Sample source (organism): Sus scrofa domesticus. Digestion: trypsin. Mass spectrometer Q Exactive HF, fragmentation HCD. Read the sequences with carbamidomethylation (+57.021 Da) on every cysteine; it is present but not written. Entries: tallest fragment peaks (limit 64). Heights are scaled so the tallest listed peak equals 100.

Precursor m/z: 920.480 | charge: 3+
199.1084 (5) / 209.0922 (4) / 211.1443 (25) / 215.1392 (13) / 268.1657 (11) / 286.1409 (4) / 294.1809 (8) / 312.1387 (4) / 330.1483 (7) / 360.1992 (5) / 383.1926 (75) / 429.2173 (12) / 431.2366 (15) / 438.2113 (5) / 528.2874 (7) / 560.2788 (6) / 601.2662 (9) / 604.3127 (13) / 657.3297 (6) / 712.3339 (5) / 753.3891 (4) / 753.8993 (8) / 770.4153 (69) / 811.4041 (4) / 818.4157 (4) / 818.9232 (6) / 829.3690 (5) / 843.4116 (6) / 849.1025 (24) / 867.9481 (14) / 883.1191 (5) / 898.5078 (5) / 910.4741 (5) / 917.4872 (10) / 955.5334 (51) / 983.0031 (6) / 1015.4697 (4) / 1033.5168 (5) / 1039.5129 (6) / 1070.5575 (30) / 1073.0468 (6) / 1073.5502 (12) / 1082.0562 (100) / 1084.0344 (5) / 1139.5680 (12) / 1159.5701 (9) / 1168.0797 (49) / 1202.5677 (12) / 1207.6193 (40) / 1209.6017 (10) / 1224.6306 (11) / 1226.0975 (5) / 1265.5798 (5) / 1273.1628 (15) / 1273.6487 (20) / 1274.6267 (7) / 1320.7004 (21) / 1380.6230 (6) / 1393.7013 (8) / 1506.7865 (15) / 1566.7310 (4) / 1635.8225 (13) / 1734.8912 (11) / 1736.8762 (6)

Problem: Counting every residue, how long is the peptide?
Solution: Peptide length = 25 residues.

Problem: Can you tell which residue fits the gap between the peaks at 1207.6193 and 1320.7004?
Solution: Subtraction gives 113.0811, which matches the residue mass of leucine or isoleucine (L/I) (113.0841).

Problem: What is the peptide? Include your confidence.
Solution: LTPIGDPTMVVEWLHDGKPLEAANR
Reliability: almost certain

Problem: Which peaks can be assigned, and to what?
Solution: internal-TP (199.1084), internal-PI (211.1443), b2 (215.1392), internal-PIG (268.1657), internal-IGD (286.1409), b3-H2O (294.1809), internal-PTM-H2O (312.1387), internal-PTM (330.1483), y3 (360.1992), internal-PIGD (383.1926), internal-PTMV (429.2173), y4 (431.2366), internal-HDGK (438.2113), internal-PTMVV (528.2874), y5 (560.2788), y11++ (604.3127), internal-PTMVVE (657.3297), y7-NH3 (753.3891), y13++ (753.8993), y7 (770.4153), y14++ (818.4157), y14++ iso1 (818.9232), y23+++ (849.1025), y15++ (867.9481), y8 (898.5078), y16++ (917.4872), y9 (955.5334), y17++ (983.0031), y10 (1070.5575), y19-H2O++ (1073.0468), y19-NH3++ (1073.5502), y19++ (1082.0562), y20++ (1139.5680), y21-NH3++ (1159.5701), y21++ (1168.0797), y11 (1207.6193), y22++ (1224.6306), y12 (1320.7004), y13 (1506.7865), y14 (1635.8225), y15 (1734.8912)